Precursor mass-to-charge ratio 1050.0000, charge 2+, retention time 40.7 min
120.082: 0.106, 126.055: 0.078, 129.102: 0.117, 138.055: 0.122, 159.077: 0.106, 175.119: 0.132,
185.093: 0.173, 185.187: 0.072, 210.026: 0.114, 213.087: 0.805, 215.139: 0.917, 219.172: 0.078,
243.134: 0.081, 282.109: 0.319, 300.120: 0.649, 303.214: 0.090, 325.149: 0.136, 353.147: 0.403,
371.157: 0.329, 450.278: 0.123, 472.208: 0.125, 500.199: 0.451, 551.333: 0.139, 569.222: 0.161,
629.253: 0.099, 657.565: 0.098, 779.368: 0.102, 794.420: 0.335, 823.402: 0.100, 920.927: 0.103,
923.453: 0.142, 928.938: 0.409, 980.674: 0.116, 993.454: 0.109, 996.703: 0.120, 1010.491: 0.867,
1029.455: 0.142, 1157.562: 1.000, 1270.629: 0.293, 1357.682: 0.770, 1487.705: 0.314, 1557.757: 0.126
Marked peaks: y2 303.214, y3 450.278, y4 551.333, y6 794.420, y7 923.453, y8 1010.491, y9 1157.562, y10 1270.629, y11 1357.682, y13 1557.757, y13^2 779.368, y16^2 928.938, b2 243.134, y1-18 129.102, y8-17 993.454, a2 215.139, int. SA 159.077, int. PD-28 185.093, int. PD 213.087, int. PDS-18 282.109, int. PDS 300.120, int. PDSA 371.157, int. PDSAE 500.199, imm F 120.082
ID: EIPDSAESLFSENETFRK (0.99)
PTMs: none
Formula: C91H139N23O34
Mass error: -0.0 ppm
Explained intensity: 77%
Backbone bonds with an ion: 11 of 17
Taxon: Homo sapiens
Stretches of unproven order: E1-I2, P3-S5, A6-E7, N13-E14, R17-K18

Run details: Origin (species): Homo sapiens. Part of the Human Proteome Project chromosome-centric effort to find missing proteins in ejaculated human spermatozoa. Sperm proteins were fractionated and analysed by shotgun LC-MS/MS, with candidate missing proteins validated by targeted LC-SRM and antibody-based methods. Conditions of this sample: material: ejaculated spermatozoa. Proteins were cut into peptides with trypsin. Peptides were fragmented with HCD.